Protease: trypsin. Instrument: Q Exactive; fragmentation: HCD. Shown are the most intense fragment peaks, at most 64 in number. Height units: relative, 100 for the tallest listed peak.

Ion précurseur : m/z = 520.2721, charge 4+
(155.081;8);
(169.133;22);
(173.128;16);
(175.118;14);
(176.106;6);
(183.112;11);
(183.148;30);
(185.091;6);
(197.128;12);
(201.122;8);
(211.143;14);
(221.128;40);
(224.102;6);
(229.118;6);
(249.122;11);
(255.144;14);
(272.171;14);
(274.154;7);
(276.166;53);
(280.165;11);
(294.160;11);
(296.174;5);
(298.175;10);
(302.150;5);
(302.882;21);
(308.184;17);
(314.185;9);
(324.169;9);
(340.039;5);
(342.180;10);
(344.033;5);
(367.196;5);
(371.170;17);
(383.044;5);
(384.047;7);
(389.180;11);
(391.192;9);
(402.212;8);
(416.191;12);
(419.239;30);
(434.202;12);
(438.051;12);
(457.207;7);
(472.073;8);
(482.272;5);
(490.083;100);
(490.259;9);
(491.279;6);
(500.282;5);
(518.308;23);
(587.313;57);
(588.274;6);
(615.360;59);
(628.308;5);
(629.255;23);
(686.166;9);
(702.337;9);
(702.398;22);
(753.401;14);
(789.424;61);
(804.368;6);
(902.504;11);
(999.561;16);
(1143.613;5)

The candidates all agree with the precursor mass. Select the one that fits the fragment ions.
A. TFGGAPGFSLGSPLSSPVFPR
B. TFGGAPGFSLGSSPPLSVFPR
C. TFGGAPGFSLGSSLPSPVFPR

A, peptide TFGGAPGFSLGSPLSSPVFPR. Matching the b and y ions to the spectrum gives 15 for A, 10 for B and 13 for C.

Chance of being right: 99%
Fragment matches: y(1) 175.118; a(2) 221.128; b(2) 249.122; y(2)-NH3 255.144; y(2) 272.171; SPL-H2O internal 280.165; SPL internal 298.175; PGF internal 302.150; y(5)++ 308.184; PGFS internal 389.180; y(3)-NH3 402.212; b(5)-H2O 416.191; y(3) 419.239; b(5) 434.202; y(9)-H2O++ 491.279; y(9)++ 500.282; y(4) 518.308; b(7) 588.274; y(5) 615.360; y(6) 702.398; y(7) 789.424; b(9)-H2O 804.368; y(8) 902.504; y(9) 999.561; y(11) 1143.613